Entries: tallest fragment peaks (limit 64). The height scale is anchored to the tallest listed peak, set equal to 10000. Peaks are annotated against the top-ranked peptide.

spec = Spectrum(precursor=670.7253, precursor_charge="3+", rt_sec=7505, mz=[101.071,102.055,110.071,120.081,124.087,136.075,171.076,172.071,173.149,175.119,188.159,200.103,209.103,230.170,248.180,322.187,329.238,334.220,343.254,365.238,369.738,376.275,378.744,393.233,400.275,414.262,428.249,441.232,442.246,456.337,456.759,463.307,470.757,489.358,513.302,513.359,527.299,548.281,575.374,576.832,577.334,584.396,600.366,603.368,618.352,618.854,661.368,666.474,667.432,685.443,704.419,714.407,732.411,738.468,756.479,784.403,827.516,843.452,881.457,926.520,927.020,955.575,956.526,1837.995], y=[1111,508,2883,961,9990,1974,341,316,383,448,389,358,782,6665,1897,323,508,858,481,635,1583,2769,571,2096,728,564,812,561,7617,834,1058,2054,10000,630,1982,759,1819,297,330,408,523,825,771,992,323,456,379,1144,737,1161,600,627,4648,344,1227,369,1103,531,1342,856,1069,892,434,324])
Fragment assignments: 376.275 y1; 463.307 y2; 600.366 y3; 714.407 y4; 843.452 y5; 956.526 y6; 329.238 b1; 400.275 b2; 513.359 b3; 584.396 b4; 685.443 b5; 756.479 b6; 827.516 b7; 955.575 b8; 618.854 y9-H2O^2; 667.432 b5-H2O; 738.468 b6-H2O; 101.071 imm Q; 102.055 imm E; 110.071 imm H; 230.170 intact tag
Assignment: (+229.16)-VALATAAQVLENHSK(+229.16)
Probability: 99%
Mods: a TMT 6/10/11-plex tag on the N-terminus and a TMT 6/10/11-plex tag on K15 | Chemical formula: C83[13C]8H154N22[15N]2O26 | Calculated monoisotopic mass: 2009.1675 Da | Protein: TBC1 domain family, member 22B (Tbc1d22b, Q80VE5) | Protein's organism: Mus musculus | Neutral mass: 2009.154 Da | Order not fixed by the main ion series: none

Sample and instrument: The sample was taken from Mus musculus. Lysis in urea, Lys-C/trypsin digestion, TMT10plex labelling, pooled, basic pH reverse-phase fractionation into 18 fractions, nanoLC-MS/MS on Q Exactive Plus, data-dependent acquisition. Conditions of this sample: material: primary lung fibroblasts; tmt channels: control, hypoosmotic, hyperosmotic, low temperature, high temperature (duplicates) mixed in one run. The enzyme used for digestion was trypsin. Peptide fragmentation: HCD.